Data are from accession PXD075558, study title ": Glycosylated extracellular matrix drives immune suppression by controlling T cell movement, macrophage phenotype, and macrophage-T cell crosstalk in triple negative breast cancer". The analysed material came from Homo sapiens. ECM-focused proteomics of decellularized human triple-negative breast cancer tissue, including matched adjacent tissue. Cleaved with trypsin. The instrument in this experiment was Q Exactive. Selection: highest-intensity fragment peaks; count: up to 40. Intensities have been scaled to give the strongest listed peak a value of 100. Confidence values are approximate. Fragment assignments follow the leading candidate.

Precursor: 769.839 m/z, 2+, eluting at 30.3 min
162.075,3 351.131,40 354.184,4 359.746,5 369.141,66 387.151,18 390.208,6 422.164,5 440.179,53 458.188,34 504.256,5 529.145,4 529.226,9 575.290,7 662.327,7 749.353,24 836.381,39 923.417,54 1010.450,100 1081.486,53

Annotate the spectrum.
| m/z | ion |
|---|---|
| 369.14 | b4-H2O |
| 387.15 | b4 |
| 390.21 | y4 |
| 440.18 | b5-H2O |
| 458.19 | b5 |
| 504.26 | y5 |
| 529.23 | b6 |
| 575.29 | y6 |
| 662.33 | y7 |
| 749.35 | y8 |
| 836.38 | y9 |
| 923.42 | y10 |
| 1010.45 | y11 |
| 1081.49 | y12 |

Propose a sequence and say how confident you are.
[Gln->pyro-Glu]-QSSTAASSSSSANSGAR
Estimated probability: 0.99

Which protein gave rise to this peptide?
Protein shisa-2 homolog (SHISA2, Q6UWI4), residues 180 to 196.

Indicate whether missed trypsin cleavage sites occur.
Missed sites: 0.

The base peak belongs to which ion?
What appears at m/z 1010.450 is y11, namely the last 11 residues (SSSSSANSGAR), charge 1+.